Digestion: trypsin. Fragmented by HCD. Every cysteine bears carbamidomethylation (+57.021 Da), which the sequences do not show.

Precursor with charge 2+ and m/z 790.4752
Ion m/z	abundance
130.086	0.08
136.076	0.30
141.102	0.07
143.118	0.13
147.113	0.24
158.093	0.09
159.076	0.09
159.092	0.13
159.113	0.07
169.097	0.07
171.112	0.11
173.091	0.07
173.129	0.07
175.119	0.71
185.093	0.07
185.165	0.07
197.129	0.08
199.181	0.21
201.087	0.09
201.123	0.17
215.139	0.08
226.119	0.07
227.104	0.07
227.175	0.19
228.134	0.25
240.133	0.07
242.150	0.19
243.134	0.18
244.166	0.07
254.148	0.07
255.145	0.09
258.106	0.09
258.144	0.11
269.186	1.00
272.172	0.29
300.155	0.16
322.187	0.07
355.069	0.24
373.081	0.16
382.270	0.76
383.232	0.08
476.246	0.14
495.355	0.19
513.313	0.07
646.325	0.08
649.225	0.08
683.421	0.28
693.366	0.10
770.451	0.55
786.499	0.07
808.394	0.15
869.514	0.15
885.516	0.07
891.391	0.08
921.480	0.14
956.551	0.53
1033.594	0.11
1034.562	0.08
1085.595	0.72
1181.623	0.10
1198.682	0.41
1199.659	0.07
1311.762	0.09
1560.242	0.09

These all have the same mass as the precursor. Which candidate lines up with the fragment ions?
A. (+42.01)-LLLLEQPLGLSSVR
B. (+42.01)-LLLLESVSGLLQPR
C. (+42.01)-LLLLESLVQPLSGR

B - (+42.01)-LLLLESVSGLLQPR. Ion matches (b and y): 8 for A, 13 for B and 9 for C.

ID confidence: 99%
Matched peaks: 143.118 (GL-CO internal); 158.093 (y1-NH3); 171.112 (GL internal); 175.119 (y1); 199.181 (LL-CO internal); 215.139 (LE-CO internal); 226.119 (QP internal); 227.175 (LL internal); 240.133 (SGL-H2O internal); 242.150 (LQ internal); 243.134 (LE internal); 255.145 (y2-NH3); 258.144 (SGL internal); 269.186 (b2); 272.172 (y2); 382.270 (b3); 495.355 (b4); 513.313 (y4); 683.421 (y6); 770.451 (y7); 869.514 (y8); 956.551 (y9); 1085.595 (y10); 1198.682 (y11); 1311.762 (y12)